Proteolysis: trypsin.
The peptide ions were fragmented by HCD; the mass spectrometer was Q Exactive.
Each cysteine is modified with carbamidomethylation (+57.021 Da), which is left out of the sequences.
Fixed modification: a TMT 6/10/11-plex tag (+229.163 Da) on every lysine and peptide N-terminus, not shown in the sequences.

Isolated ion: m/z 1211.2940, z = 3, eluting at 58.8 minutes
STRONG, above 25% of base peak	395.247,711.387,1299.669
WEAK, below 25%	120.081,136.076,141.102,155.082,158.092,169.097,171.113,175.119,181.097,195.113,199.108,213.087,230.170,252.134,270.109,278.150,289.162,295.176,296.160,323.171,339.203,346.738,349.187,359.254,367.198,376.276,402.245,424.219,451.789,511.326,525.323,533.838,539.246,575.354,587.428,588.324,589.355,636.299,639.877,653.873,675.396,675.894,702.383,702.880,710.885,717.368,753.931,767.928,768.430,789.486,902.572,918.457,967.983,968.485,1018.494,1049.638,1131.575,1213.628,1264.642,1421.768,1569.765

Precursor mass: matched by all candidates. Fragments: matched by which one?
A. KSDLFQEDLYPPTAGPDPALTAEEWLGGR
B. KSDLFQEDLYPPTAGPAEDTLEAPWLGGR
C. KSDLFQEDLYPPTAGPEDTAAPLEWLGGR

The peptide is KSDLFQEDLYPPTAGPDPALTAEEWLGGR (A).

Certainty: almost certain
Ion assignments:
| m/z | ion |
|---|---|
| 175.119 | y1 +R |
| 289.162 | y3 +GG |
| 402.245 | y4 +L |
| 588.324 | y5 +W |
| 717.368 | y6 +E |
| 1018.494 | y9 +TAE |
| 1131.575 | y10 +L |
| 1299.669 | y12 +PA |
| 967.983 | y19++ |
| 587.428 | b1 +K |
| 789.486 | b3 +SD |
| 395.247 | b3++ |
| 902.572 | b4 +L |
| 451.789 | b4++ |
| 1049.638 | b5 +F |
| 525.323 | b5++ |
| 589.355 | b6++ +Q |
| 653.873 | b7++ +E |
| 1421.768 | b8 +D |
| 711.387 | b8++ |
| 767.928 | b9++ +L |
| 158.092 | y1-NH3 |
| 702.383 | b8-H2O++ |
| 702.880 | b8-NH3++ |
| 141.102 | internal-PA-CO |
| 155.082 | internal-GP |
| 169.097 | internal-PA |
| 171.113 | internal-LG |
| 181.097 | internal-PT-H2O |
| 195.113 | internal-PP |
| 199.108 | internal-PT |
| 213.087 | internal-PD |
| 270.109 | internal-GPD |
| 278.150 | internal-PPT-H2O |
| 296.160 | internal-PPT |
| 367.198 | internal-PPTA |
| 424.219 | internal-PPTAG |
| 539.246 | internal-PTAGPD |
| 120.081 | immonium F |
| 136.076 | immonium Y |
| 230.170 | intact tag |
| 768.430 | b9++ M+1 |
| 968.485 | y19++ M+1 |